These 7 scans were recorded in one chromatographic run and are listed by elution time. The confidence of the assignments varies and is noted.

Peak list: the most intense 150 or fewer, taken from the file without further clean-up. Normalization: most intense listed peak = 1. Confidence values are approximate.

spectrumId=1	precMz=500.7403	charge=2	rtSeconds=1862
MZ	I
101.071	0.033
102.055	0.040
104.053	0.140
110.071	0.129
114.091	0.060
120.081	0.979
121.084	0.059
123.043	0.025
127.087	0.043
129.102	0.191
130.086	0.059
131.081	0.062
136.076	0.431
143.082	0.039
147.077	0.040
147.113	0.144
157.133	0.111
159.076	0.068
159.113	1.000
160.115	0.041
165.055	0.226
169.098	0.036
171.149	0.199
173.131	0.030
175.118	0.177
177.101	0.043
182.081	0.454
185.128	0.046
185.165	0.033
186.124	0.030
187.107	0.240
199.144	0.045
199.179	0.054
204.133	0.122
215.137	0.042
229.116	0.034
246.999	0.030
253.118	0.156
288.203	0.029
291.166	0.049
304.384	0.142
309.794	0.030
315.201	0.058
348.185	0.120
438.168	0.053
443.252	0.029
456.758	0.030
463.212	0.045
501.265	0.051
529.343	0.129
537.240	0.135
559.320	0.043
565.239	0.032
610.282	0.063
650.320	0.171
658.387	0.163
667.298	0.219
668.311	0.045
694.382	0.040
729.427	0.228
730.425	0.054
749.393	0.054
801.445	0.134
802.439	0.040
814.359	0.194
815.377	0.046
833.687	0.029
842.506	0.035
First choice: SVFGFDGSGK
Probability correct: 0.99
Chemical formula: C45H65N11O15
Precursor error: -0.1 ppm
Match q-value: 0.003
Measured neutral mass: 999.466 Da
Peak labels:
m/z 120.081: imm. F
m/z 121.084: imm. F 13C
m/z 129.102: y1-H2O
m/z 130.086: y1-NH3
m/z 147.113: y1
m/z 159.113: a2
m/z 160.115: a2 13C
m/z 169.098: b2-H2O
m/z 186.124: y2-H2O
m/z 187.107: b2
m/z 204.133: y2
m/z 291.166: y3
m/z 348.185: y4
m/z 463.212: y5
m/z 610.282: y6
m/z 667.298: y7
m/z 814.359: y8

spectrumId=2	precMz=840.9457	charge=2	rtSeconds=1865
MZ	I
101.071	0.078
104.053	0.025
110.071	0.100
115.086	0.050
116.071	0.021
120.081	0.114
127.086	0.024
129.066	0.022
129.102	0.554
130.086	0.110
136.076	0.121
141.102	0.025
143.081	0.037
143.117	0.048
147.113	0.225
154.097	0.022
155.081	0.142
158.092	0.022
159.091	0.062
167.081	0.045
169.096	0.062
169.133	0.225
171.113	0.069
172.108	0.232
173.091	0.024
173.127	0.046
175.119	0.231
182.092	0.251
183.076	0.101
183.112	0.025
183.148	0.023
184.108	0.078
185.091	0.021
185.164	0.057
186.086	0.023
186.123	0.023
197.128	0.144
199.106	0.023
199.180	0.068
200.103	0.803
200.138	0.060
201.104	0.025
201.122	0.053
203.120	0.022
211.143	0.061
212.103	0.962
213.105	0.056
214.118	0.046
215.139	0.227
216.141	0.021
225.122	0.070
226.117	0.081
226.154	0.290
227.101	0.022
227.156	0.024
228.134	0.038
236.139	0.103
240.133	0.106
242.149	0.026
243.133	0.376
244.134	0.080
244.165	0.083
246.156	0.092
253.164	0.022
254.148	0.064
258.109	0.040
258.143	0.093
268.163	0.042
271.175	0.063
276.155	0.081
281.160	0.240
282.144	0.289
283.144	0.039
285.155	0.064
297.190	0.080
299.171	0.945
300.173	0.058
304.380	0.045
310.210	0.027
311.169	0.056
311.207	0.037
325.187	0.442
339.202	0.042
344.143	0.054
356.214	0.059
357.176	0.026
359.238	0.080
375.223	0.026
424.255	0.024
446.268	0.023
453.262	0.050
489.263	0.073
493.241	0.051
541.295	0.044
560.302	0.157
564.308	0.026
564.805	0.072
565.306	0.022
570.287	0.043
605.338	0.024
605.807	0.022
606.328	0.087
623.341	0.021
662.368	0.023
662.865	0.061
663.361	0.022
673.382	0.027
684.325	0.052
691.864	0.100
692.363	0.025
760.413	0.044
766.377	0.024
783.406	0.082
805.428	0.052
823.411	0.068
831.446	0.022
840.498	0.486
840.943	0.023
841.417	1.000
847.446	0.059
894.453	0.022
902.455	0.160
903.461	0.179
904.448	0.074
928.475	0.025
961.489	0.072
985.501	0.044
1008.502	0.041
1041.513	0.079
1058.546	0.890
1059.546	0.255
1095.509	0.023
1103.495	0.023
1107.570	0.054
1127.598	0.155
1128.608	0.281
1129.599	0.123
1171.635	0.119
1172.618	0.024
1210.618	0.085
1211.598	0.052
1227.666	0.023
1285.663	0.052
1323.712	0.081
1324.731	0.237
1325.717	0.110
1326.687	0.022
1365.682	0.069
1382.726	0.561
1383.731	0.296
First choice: QAVPNLPNSSIANVEK
Probability correct: 0.75
Could also be: none of these, probability 0.25
Measured neutral mass: 1679.877 Da
Peak labels:
m/z 101.071: a1
m/z 129.102: y1-H2O
m/z 130.086: y1-NH3
m/z 143.117: internal AV-CO
m/z 147.113: y1
m/z 158.092: internal AN-CO
m/z 169.133: internal VP-CO
m/z 171.113: internal AV
m/z 172.108: a2
m/z 173.127: internal SI-CO
m/z 182.092: b2-H2O
m/z 183.076: b2-NH3
m/z 183.112: internal SI-H2O
m/z 183.148: internal LP-CO
m/z 184.108: internal PN-CO
m/z 186.086: internal AN
m/z 186.123: internal NV-CO
m/z 197.128: internal VP
m/z 200.103: b2
m/z 200.138: internal NL-CO
m/z 201.104: b2 13C
m/z 201.122: internal SI
m/z 211.143: internal LP
m/z 212.103: internal PN
m/z 213.105: internal PN 13C
m/z 214.118: internal NV
m/z 228.134: internal NL
m/z 258.143: y2-H2O
m/z 268.163: internal AVP
m/z 271.175: a3
m/z 276.155: y2
m/z 281.160: b3-H2O
m/z 282.144: b3-NH3
m/z 283.144: b3-NH3 13C
m/z 285.155: internal ANV
m/z 299.171: b3
m/z 300.173: b3 13C
m/z 311.169: internal VPN
m/z 325.187: internal PNL
m/z 375.223: y3
m/z 424.255: internal VPNL
m/z 489.263: y4
m/z 493.241: b5-NH3
m/z 560.302: y5
m/z 570.287: internal PNSSIA
m/z 605.338: b6-H2O
m/z 606.328: b6-NH3
m/z 623.341: b6
m/z 673.382: y6
m/z 691.864: y13²⁺
m/z 692.363: y13²⁺ 13C
m/z 760.413: y7
m/z 840.943: precursor²⁺
m/z 847.446: y8
m/z 903.461: b9-H2O
m/z 904.448: b9-NH3
m/z 961.489: y9
m/z 1008.502: b10
m/z 1041.513: y10-NH3
m/z 1058.546: y10
m/z 1059.546: y10 13C
m/z 1171.635: y11
m/z 1285.663: y12
m/z 1365.682: y13-NH3
m/z 1382.726: y13
m/z 1383.731: y13 13C

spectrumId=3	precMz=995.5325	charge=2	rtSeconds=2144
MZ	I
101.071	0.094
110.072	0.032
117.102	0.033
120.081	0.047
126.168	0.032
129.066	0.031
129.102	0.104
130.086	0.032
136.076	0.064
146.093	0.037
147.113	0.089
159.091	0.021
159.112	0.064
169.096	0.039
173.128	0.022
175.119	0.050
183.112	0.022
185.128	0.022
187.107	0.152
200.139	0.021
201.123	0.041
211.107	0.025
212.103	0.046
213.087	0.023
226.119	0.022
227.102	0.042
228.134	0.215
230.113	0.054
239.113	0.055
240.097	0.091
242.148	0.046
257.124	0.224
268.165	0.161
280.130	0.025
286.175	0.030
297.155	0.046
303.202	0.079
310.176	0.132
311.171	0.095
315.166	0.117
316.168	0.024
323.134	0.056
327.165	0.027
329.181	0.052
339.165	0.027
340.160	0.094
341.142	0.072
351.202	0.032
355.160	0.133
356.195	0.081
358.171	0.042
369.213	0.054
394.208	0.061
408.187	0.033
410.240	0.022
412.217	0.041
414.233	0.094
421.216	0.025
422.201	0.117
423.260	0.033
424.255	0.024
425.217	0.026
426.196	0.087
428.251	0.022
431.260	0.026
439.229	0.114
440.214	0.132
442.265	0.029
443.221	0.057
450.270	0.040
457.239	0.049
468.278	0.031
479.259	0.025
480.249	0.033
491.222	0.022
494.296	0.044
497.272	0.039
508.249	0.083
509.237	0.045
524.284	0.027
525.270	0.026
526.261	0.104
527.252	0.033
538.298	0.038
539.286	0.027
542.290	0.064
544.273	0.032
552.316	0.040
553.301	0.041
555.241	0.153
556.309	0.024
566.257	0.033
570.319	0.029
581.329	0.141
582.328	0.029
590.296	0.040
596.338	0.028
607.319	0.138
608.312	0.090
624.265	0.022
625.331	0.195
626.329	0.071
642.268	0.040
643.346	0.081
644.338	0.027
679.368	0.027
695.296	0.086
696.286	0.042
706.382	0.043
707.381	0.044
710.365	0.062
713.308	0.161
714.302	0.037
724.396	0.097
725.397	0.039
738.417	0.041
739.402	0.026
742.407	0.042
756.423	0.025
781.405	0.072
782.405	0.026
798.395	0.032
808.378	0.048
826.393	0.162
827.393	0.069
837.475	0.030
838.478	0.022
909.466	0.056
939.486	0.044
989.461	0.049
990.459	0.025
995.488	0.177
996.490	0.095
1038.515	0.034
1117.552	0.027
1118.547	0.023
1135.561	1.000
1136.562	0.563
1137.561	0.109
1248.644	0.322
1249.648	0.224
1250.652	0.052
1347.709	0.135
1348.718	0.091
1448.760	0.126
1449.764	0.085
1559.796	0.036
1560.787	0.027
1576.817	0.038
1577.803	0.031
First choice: none found
Measured neutral mass: 1989.050 Da

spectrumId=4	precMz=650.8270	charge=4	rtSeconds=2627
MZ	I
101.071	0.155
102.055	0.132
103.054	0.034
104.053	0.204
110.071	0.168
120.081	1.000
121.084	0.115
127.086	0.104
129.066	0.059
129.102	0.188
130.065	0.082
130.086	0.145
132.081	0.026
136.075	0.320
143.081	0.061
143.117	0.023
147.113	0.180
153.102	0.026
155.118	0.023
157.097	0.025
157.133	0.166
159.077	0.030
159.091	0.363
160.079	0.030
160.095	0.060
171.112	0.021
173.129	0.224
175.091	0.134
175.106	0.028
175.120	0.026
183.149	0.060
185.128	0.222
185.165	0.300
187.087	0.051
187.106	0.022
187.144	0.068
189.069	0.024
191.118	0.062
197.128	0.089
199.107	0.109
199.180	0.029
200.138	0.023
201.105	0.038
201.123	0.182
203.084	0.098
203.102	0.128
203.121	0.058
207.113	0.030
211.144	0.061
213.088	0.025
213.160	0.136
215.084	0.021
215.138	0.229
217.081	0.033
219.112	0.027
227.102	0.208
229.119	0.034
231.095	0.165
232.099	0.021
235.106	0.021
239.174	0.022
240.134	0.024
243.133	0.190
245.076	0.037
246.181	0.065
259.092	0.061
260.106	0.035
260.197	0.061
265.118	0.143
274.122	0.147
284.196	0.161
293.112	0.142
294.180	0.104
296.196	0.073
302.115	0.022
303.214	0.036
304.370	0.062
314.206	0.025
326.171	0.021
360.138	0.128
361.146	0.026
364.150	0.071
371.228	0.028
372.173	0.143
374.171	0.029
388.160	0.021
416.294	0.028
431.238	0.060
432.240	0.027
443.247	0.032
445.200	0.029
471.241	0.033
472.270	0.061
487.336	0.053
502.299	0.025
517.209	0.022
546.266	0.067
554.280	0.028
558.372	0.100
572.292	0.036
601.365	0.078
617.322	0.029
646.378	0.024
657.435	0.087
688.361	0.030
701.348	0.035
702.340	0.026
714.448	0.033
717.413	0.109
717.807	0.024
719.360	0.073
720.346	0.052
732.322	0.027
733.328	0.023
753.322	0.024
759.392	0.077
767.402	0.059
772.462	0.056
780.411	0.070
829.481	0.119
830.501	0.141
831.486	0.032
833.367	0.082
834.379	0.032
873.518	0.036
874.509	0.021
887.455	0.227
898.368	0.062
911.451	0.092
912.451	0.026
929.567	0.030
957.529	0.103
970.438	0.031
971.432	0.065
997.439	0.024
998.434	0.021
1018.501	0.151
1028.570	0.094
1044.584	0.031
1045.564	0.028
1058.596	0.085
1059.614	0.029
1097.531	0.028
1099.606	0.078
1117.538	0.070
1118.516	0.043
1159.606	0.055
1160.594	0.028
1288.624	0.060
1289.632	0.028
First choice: YEAYGWQVLTVEDGNTDVAALRK at M+2
Probability correct: 0.99
Chemical formula: C116H176N30O38
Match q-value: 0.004
Measured neutral mass: 2599.279 Da (M+2 peak)
Peak labels:
m/z 101.071: imm. Q
m/z 102.055: imm. E
m/z 129.102: y1-H2O
m/z 130.086: y1-NH3
m/z 136.075: imm. Y
m/z 147.113: y1
m/z 159.091: imm. W
m/z 160.095: imm. W 13C
m/z 200.138: y3-NH3²⁺
m/z 265.118: a2
m/z 293.112: b2
m/z 303.214: y2
m/z 364.150: b3
m/z 416.294: y3
m/z 487.336: y4
m/z 558.372: y5
m/z 657.435: y6
m/z 772.462: y7
m/z 873.518: y8
m/z 898.368: b7
m/z 997.439: b8
m/z 998.434: b8 13C
m/z 1044.584: y10
m/z 1159.606: y11
m/z 1288.624: y12
m/z 1289.632: y12 13C

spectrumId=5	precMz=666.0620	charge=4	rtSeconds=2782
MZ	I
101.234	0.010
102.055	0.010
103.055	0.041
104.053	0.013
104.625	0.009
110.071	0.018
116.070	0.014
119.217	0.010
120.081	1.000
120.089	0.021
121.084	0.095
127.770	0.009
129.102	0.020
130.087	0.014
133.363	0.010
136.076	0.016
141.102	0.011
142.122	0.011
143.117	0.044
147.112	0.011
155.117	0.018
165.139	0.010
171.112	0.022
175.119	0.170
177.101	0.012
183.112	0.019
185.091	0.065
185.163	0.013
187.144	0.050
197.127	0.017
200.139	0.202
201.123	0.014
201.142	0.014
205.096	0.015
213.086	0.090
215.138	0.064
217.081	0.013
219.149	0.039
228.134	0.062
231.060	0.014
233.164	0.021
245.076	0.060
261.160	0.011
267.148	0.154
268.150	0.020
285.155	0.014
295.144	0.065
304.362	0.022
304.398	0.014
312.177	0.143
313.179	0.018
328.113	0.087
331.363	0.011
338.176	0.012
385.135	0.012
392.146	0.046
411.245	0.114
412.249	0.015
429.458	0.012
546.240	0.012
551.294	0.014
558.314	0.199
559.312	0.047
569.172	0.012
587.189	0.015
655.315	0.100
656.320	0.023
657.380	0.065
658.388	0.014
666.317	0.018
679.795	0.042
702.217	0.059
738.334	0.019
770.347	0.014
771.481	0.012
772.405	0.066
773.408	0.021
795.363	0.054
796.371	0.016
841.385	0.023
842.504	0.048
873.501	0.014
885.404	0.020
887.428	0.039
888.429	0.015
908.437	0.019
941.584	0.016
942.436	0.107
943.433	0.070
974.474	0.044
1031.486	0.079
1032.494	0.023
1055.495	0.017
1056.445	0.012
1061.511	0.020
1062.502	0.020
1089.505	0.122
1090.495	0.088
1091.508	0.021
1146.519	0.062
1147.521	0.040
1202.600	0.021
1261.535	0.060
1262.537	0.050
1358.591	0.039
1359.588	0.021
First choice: FFED(me)KGFGFITPDDGSDDVFVHR
Probability correct: 0.40
Could also be: FFE(me)DKGFGFITPDDGSDDVFVHR, probability 0.25; FFEDK(me)GFGFITPDDGSDDVFVHR, probability 0.20
The fragments leave the site open.
Measured neutral mass: 2660.219 Da
Peak labels (top candidate):
m/z 102.055: imm. E
m/z 110.071: imm. H
m/z 120.081: imm. F
m/z 121.084: imm. F 13C
m/z 175.119: y1
m/z 177.101: internal GF-CO
m/z 185.091: internal PD-CO
m/z 187.144: internal IT-CO
m/z 197.127: internal IT-H2O
m/z 205.096: internal GF
m/z 213.086: internal PD
m/z 215.138: internal IT
m/z 231.060: internal DD
m/z 233.164: internal FI-CO
m/z 261.160: internal FI
m/z 267.148: a2
m/z 268.150: a2 13C
m/z 295.144: b2
m/z 312.177: y2
m/z 313.179: y2 13C
m/z 328.113: internal PDD
m/z 385.135: internal PDDG
m/z 411.245: y3
m/z 412.249: y3 13C
m/z 558.314: y4
m/z 559.312: y4 13C
m/z 587.189: internal PDDGSD
m/z 657.380: y5
m/z 658.388: y5 13C
m/z 679.795: y12²⁺
m/z 738.334: b6
m/z 772.405: y6
m/z 773.408: y6 13C
m/z 885.404: b7
m/z 887.428: y7
m/z 888.429: y7 13C
m/z 942.436: b8
m/z 943.433: b8 13C
m/z 974.474: y8
m/z 1031.486: y9
m/z 1032.494: y9 13C
m/z 1061.511: a9
m/z 1089.505: b9
m/z 1146.519: y10
m/z 1147.521: y10 13C
m/z 1202.600: b10
m/z 1261.535: y11
m/z 1262.537: y11 13C
m/z 1358.591: y12
m/z 1359.588: y12 13C

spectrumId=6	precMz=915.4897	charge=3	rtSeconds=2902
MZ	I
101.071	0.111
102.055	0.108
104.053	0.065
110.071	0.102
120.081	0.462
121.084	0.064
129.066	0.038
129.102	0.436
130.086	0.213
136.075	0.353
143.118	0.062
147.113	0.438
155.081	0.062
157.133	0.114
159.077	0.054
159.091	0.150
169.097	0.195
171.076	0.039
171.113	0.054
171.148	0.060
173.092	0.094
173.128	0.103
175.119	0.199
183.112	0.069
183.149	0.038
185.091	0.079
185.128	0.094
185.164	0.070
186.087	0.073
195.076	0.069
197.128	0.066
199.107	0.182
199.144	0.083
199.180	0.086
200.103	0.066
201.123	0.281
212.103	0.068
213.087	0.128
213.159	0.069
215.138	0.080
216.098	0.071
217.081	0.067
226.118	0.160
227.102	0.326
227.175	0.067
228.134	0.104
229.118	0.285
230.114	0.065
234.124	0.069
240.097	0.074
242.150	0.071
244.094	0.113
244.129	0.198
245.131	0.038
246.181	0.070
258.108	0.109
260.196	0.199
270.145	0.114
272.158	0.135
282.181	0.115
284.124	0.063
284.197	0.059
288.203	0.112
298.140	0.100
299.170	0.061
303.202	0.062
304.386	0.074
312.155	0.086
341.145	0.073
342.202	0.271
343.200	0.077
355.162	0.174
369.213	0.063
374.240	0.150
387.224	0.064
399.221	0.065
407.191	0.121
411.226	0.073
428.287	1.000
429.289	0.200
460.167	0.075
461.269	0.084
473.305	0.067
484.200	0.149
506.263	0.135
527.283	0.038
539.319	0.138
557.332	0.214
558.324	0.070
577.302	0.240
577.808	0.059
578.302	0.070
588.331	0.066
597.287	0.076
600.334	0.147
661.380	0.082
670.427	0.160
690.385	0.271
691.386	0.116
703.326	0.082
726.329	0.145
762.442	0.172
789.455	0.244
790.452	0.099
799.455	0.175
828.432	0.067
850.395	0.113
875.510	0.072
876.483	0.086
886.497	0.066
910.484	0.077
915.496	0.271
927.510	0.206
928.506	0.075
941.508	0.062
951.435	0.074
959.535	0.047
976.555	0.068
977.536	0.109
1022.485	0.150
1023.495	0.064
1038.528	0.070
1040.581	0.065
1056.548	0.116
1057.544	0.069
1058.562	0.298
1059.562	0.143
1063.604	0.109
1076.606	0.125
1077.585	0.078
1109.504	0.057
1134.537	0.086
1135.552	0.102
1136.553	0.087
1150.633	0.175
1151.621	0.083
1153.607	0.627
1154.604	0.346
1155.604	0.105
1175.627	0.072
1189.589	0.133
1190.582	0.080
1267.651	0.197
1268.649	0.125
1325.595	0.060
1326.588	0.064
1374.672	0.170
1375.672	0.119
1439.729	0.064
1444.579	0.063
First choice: DKYVAIVSTVVETANPEQEIEPAIK at M+1
Probability correct: 0.99
Chemical formula: C122H199N29O42
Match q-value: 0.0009
Measured neutral mass: 2743.447 Da (M+1 peak)
Peak labels:
m/z 101.071: imm. Q
m/z 102.055: imm. E
m/z 129.102: y1-H2O
m/z 130.086: y1-NH3
m/z 136.075: imm. Y
m/z 147.113: y1
m/z 226.118: b2-H2O
m/z 227.102: b2-NH3
m/z 244.129: b2
m/z 245.131: b2 13C
m/z 260.196: y2
m/z 282.181: internal PAI
m/z 284.197: internal VAI
m/z 298.140: internal EPA
m/z 341.145: internal NPE
m/z 355.162: internal PEQ
m/z 387.224: internal VSTV
m/z 407.191: b3
m/z 411.226: internal IEPA
m/z 428.287: y4
m/z 429.289: y4 13C
m/z 484.200: internal PEQE
m/z 506.263: b4
m/z 539.319: y5-H2O
m/z 557.332: y5
m/z 577.302: b5
m/z 578.302: b5 13C
m/z 588.331: b11²⁺
m/z 597.287: internal PEQEI
m/z 690.385: b6
m/z 691.386: b6 13C
m/z 726.329: internal PEQEIE
m/z 789.455: b7
m/z 790.452: b7 13C
m/z 799.455: y7
m/z 876.483: b8
m/z 910.484: y8-NH3
m/z 927.510: y8
m/z 928.506: y8 13C
m/z 959.535: b9-H2O
m/z 977.536: b9
m/z 1038.528: y9-H2O
m/z 1056.548: y9
m/z 1057.544: y9 13C
m/z 1076.606: b10
m/z 1153.607: y10
m/z 1154.604: y10 13C
m/z 1155.604: y10 13C2
m/z 1267.651: y11
m/z 1268.649: y11 13C
m/z 1439.729: y13

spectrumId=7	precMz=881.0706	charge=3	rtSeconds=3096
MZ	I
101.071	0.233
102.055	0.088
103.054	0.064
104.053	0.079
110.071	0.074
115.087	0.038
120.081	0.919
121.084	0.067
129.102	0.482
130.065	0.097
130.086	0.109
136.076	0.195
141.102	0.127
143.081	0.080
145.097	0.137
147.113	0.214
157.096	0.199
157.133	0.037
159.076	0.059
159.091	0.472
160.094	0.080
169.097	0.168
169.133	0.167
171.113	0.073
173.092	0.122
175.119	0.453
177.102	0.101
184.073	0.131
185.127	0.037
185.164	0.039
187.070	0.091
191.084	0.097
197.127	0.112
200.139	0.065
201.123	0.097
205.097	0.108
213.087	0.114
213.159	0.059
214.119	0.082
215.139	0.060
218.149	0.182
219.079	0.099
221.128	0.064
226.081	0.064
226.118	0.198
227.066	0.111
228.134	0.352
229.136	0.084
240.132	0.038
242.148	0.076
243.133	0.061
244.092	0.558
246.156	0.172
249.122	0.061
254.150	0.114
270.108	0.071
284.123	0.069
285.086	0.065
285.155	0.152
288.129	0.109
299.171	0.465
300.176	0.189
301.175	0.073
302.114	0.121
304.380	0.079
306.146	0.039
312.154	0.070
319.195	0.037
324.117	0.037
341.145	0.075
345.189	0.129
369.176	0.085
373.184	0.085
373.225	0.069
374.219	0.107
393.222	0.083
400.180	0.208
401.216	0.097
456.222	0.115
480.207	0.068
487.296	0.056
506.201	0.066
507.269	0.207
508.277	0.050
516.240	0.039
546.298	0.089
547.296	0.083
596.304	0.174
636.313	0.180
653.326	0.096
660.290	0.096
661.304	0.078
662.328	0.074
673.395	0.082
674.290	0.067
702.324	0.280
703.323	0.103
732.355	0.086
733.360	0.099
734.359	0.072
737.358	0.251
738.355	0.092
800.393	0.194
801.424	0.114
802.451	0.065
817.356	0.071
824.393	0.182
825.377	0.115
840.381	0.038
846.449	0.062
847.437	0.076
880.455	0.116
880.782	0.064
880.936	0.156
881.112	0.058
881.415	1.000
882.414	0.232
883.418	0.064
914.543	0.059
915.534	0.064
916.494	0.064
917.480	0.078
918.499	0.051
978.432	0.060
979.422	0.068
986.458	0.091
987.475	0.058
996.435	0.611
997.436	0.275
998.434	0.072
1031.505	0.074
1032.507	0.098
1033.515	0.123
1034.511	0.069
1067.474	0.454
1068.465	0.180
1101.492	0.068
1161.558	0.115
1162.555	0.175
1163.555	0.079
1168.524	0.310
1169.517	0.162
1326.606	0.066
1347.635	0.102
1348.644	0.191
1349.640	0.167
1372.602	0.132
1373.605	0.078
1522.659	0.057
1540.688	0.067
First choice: GVQDPVGFWDPAGFTADGSTENFAR
Probability correct: 0.99
Chemical formula: C118H165N31O39
Precursor error: +0.7 ppm
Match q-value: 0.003
Measured neutral mass: 2640.190 Da
Peak labels:
m/z 101.071: imm. Q
m/z 102.055: imm. E
m/z 120.081: imm. F
m/z 121.084: imm. F 13C
m/z 129.102: a2
m/z 141.102: internal PA-CO
m/z 145.097: internal TA-CO
m/z 157.096: b2
m/z 159.076: internal AD-CO
m/z 159.091: imm. W
m/z 160.094: imm. W 13C
m/z 169.097: internal PA
m/z 169.133: internal PV-CO
m/z 173.092: internal TA
m/z 175.119: y1
m/z 177.102: internal GF-CO
m/z 187.070: internal AD
m/z 197.127: internal PV
m/z 200.139: internal VQ-CO
m/z 205.097: internal GF
m/z 213.087: internal DP
m/z 221.128: internal FT-CO
m/z 226.118: internal PAG
m/z 228.134: internal VQ
m/z 229.136: internal VQ 13C
m/z 244.092: internal QD
m/z 246.156: y2
m/z 249.122: internal FT
m/z 254.150: internal PVG
m/z 284.123: internal DPA
m/z 285.155: b3
m/z 302.114: internal WD
m/z 306.146: internal GFT
m/z 312.154: internal DPV
m/z 341.145: internal QDP
m/z 369.176: y6²⁺
m/z 373.184: internal PAGF
m/z 393.222: y3
m/z 400.180: b4
m/z 401.216: internal PVGF
m/z 480.207: b5-NH3
m/z 506.201: internal GFWD
m/z 507.269: y4
m/z 508.277: y4 13C
m/z 596.304: b6
m/z 636.313: y5
m/z 653.326: b7
m/z 702.324: internal PVGFWD
m/z 703.323: internal PVGFWD 13C
m/z 737.358: y6
m/z 738.355: y6 13C
m/z 800.393: b8
m/z 824.393: y7
m/z 978.432: y9-H2O
m/z 979.422: y9-NH3
m/z 986.458: b9
m/z 996.435: y9
m/z 997.436: y9 13C
m/z 998.434: y9 13C2
m/z 1067.474: y10
m/z 1101.492: b10
m/z 1168.524: y11
m/z 1326.606: b13
m/z 1372.602: y13
m/z 1373.605: y13 13C
m/z 1540.688: y15

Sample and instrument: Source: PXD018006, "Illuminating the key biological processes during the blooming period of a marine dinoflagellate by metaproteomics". The sample was taken from Prorocentrum donghaiense. Sample conditions: material: cells (field phytoplankton); setting: coastal sea, dinoflagellate bloom area; extract: tryptic peptides, high-pH reversed-phase fraction. Protein cleavage by trypsin. Instrument = Q Exactive HF; fragmentation = HCD.